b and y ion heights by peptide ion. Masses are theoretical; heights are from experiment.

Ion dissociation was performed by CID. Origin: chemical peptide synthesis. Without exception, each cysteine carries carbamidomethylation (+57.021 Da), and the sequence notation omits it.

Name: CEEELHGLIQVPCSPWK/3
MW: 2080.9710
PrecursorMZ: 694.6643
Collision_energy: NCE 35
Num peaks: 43
259.142 1 y_4^2+
290.081 3 b_2
333.192 1 y_2
339.157 1 y_5^2+
387.684 24 y_6^2+
399.658 1 b_6^2+
419.123 2 b_3
428.169 1 b_7^2+
430.245 2 y_3
437.218 3 y_7^2+
484.711 7 b_8^2+
501.247 5 y_8^2+
517.277 2 y_4
541.253 13 b_9^2+
548.166 4 b_4
557.789 5 y_9^2+
605.282 67 b_10^2+
642.842 1 y_11^2+
654.816 42 b_11^2+
661.250 3 b_5
677.308 8 y_5
703.343 1 b_12^2+
711.372 1 y_12^2+
767.914 2 y_13^2+
774.360 100 y_6
783.358 1 b_13^2+
798.309 2 b_6
826.874 1 b_14^2+
832.435 3 y_14^2+
855.330 1 b_7
873.429 16 y_7
875.400 3 b_15^2+
896.956 14 y_15^2+
961.477 1 y_16^2+
968.414 15 b_8
968.440 15 b_16^2+
1001.487 14 y_8
1081.498 8 b_9
1114.571 2 y_9
1209.557 4 b_10
1227.655 1 y_10
1284.677 1 y_11
1308.625 6 b_11

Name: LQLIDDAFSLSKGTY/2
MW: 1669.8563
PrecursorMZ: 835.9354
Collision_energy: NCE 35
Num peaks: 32
242.150 12 b_2
283.129 6 y_2
340.150 4 y_3
355.234 30 b_3
468.245 35 y_4
468.318 35 b_4
487.253 3 y_9^2+
555.277 56 y_5
583.345 10 b_5
602.280 2 y_11^2+
666.364 5 b_12^2+
668.361 25 y_6
694.875 11 b_13^2+
698.372 14 b_6
715.364 11 y_13^2+
745.398 100 b_14^2+
755.393 70 y_7
769.409 14 b_7
779.393 5 y_14^2+
902.462 29 y_8
916.477 33 b_8
973.499 24 y_9
1003.509 17 b_9
1088.526 24 y_10
1116.594 25 b_10
1203.553 80 y_11
1203.626 80 b_11
1316.637 40 y_12
1331.721 22 b_12
1388.742 16 b_13
1429.721 54 y_13
1489.790 5 b_14

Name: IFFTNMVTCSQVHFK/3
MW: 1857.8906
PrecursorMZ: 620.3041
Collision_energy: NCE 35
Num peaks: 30
216.124 1 y_3^2+
261.160 7 b_2
265.658 1 y_4^2+
294.181 1 y_2
329.687 1 y_5^2+
373.203 1 y_6^2+
408.228 1 b_3
431.240 1 y_3
453.219 1 y_7^2+
503.742 1 y_8^2+
509.276 1 b_4
530.309 1 y_4
553.277 1 y_9^2+
658.367 1 y_5
675.818 3 y_11^2+
726.342 9 y_12^2+
745.399 1 y_6
754.359 1 b_6
783.366 1 b_13^2+
799.876 100 y_13^2+
853.428 1 b_7
856.900 1 b_14^2+
873.411 15 y_14^2+
905.430 1 y_7
954.475 1 b_8
1006.477 1 y_8
1105.546 1 y_9
1201.538 1 b_10
1236.586 1 y_10
1428.665 1 b_12

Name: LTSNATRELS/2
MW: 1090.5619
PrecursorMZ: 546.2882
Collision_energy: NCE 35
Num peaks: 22
215.139 9 b_2
219.134 3 y_2
302.171 1 b_3
303.166 1 y_5^2+
348.177 1 y_3
372.704 2 b_7^2+
416.214 6 b_4
437.225 16 b_8^2+
439.222 7 y_8^2+
487.251 7 b_5
489.746 11 y_9^2+
493.767 100 b_9^2+
504.278 8 y_4
588.299 1 b_6
605.325 28 y_5
676.362 23 y_6
744.400 8 b_7
790.405 13 y_7
873.442 19 b_8
877.437 40 y_8
978.485 4 y_9
986.527 4 b_9

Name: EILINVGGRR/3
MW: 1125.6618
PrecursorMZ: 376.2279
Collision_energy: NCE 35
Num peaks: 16
166.114 1 y_2^2+
175.119 1 y_1
194.624 1 y_3^2+
223.135 3 y_4^2+
243.134 1 b_2
329.691 100 y_6^2+
356.218 1 b_3
386.233 37 y_7^2+
442.775 32 y_8^2+
445.263 1 y_4
469.302 1 b_4
476.782 1 b_9^2+
499.317 1 y_9^2+
544.331 1 y_5
583.345 2 b_5
658.374 1 y_6

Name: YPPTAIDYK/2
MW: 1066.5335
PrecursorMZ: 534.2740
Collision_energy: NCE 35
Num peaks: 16
261.123 19 b_2
305.166 1 y_5^2+
310.176 28 y_2
358.176 1 b_3
404.216 14 y_7^2+
425.203 1 y_3
452.742 35 y_8^2+
459.224 1 b_4
538.287 1 y_4
609.324 2 y_5
643.345 2 b_6
710.372 2 y_6
758.372 30 b_7
807.425 100 y_7
904.477 2 y_8
921.435 1 b_8

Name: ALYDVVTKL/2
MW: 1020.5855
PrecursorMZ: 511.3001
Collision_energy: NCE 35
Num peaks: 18
185.128 13 b_2
260.197 6 y_2
280.194 1 y_5^2+
348.192 6 b_3
361.245 10 y_3
419.239 14 y_7^2+
445.753 100 b_8^2+
460.313 13 y_4
463.219 5 b_4
475.781 1 y_8^2+
559.381 5 y_5
562.287 34 b_5
661.356 28 b_6
674.408 17 y_6
762.403 34 b_7
837.472 49 y_7
890.498 58 b_8
950.556 1 y_8

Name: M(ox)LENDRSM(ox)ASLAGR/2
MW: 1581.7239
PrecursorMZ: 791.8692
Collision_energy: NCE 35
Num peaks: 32
232.140 2 y_2
261.127 3 b_2
303.178 5 y_3
390.169 4 b_3
416.262 7 y_4
482.753 100 y_9^2+
503.294 10 y_5
504.212 4 b_4
505.208 3 b_8^2+
540.267 5 y_10^2+
540.726 5 b_9^2+
574.331 13 y_6
597.288 48 y_11^2+
619.239 27 b_5
661.810 8 y_12^2+
676.303 9 b_12^2+
704.813 4 b_13^2+
718.352 18 y_13^2+
721.366 5 y_7
775.340 20 b_6
808.398 14 y_8
862.372 6 b_7
964.499 26 y_9
1009.408 6 b_8
1079.526 1 y_10
1080.445 2 b_9
1167.477 4 b_10
1193.569 1 y_11
1280.561 4 b_11
1351.598 2 b_12
1408.620 5 b_13
1435.696 1 y_13

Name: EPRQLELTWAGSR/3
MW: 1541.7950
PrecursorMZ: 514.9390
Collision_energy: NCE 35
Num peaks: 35
160.090 1 y_3^2+
175.119 2 y_1
192.106 1 b_3^2+
195.608 1 y_4^2+
227.103 1 b_2
256.135 1 b_4^2+
262.151 5 y_2
288.648 21 y_5^2+
312.677 1 b_5^2+
319.172 100 y_3
339.172 25 y_6^2+
377.198 4 b_6^2+
383.204 2 b_3
390.210 88 y_4
395.714 14 y_7^2+
433.740 15 b_7^2+
460.235 1 y_8^2+
484.264 51 b_8^2+
576.289 76 y_5
577.304 70 b_9^2+
580.807 1 y_10^2+
612.822 80 b_10^2+
624.346 2 b_5
641.333 6 b_11^2+
658.857 1 y_11^2+
677.337 32 y_6
684.849 2 b_12^2+
707.383 1 y_12^2+
753.389 5 b_6
790.421 12 y_7
866.473 8 b_7
919.463 1 y_8
967.521 7 b_8
1032.547 1 y_9
1153.600 1 b_9